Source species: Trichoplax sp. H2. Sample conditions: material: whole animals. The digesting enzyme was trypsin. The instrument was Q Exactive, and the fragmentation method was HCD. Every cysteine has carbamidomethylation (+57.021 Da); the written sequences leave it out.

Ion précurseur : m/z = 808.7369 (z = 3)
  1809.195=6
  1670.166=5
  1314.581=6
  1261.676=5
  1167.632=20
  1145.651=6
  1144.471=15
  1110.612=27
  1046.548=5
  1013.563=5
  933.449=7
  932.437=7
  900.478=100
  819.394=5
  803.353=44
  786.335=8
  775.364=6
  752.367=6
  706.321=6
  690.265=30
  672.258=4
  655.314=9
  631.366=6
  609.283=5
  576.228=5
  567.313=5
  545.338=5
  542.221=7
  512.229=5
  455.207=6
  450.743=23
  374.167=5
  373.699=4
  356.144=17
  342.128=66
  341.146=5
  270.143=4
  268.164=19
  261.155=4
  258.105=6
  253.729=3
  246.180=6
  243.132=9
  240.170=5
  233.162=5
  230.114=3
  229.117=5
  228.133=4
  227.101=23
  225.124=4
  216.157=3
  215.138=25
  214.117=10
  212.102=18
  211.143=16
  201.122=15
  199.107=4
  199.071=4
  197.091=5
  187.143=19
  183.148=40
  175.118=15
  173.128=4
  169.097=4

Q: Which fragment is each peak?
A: {"y(2)": 246.180, "y(4)": 545.338, "y(7)": 900.478, "y(7)^2+": 450.743, "y(8)": 1013.563, "y(9)": 1110.612, "y(10)": 1167.632, "b(2)": 212.102, "b(3)": 341.146, "b(6)": 690.265, "b(7)": 803.353, "b(10)": 1144.471, "b(12)": 1314.581, "b(6)-18": 672.258, "b(7)-17": 786.335, "internal IP-28": 183.148, "internal PE-28": 199.107, "internal DI-28": 201.122, "internal IP": 211.143, "internal PE": 227.101, "internal DI": 229.117, "internal LGP": 268.164, "internal PED": 342.128, "internal PEE": 356.144, "internal PEF": 374.167, "internal PEDLG": 512.229, "internal PEEW": 542.221, "internal PEFSD": 576.228, "internal PEDLGP": 609.283}

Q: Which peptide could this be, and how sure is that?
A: NPEFSDIPEDLGPLPEEWIVK (prob. 99%)

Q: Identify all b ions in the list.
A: b2, b3, b6, b7, b10 and b12.